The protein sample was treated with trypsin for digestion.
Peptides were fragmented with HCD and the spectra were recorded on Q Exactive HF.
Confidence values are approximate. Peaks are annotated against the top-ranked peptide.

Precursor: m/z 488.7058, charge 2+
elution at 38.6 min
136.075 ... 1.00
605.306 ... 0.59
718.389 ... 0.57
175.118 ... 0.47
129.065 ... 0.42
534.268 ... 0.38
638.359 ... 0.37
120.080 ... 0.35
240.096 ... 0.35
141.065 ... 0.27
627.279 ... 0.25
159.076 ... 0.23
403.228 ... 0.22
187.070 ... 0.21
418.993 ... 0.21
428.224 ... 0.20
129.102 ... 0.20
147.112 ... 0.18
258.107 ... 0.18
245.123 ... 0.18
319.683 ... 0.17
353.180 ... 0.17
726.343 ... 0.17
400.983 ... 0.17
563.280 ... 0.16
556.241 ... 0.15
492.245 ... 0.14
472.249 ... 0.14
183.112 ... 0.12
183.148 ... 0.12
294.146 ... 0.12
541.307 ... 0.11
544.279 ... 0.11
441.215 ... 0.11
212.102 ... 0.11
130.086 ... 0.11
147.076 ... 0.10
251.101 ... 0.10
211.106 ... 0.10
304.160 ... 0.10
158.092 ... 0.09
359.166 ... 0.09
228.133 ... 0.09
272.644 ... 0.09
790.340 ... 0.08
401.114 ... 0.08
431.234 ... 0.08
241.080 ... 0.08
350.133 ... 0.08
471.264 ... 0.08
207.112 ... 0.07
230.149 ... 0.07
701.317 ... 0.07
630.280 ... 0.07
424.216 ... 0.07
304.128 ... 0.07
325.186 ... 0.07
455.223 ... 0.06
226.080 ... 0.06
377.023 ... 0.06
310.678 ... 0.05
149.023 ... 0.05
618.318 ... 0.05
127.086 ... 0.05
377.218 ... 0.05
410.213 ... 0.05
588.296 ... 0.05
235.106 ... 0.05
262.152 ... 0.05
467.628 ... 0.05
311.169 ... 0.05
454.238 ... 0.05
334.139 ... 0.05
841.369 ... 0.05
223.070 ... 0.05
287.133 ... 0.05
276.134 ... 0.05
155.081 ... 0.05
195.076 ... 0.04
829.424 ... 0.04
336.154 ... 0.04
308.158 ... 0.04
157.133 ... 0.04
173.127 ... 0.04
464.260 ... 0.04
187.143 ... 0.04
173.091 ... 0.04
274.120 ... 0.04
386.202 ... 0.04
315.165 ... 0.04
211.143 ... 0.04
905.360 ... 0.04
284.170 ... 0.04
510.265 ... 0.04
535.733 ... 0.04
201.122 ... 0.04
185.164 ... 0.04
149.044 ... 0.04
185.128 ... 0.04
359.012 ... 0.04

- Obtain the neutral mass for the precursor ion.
  First m/z − 1.00728, then × 2: 975.397 Da.

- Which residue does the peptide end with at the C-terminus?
  Lysine, symbol K.

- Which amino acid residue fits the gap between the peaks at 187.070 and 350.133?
  Observed 163.063, residue mass 163.063, matched to tyrosine (Y).

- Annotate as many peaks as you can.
  120.080 Imm-F
129.102 y1-18
130.086 y1-17
136.075 Imm-Y
147.112 y1
159.076 a2
187.070 b2
230.149 y2-64
276.134 y2-18
294.146 y2
334.139 internal ADF
350.133 b3
377.218 y3-64
441.215 y3
492.245 y4-64
556.241 y4
563.280 y5-64
627.279 y5
726.343 y6-64
790.340 y6
841.369 y7-64
905.360 y7

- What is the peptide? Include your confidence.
  ADYADFM(ox)K (99%)
Another precursor seems to contribute: EQLAMVER (2+), giving y1 175.118, b2 258.107, y2 304.160, y3 403.228, y4 534.268, y5 605.306, y6 718.389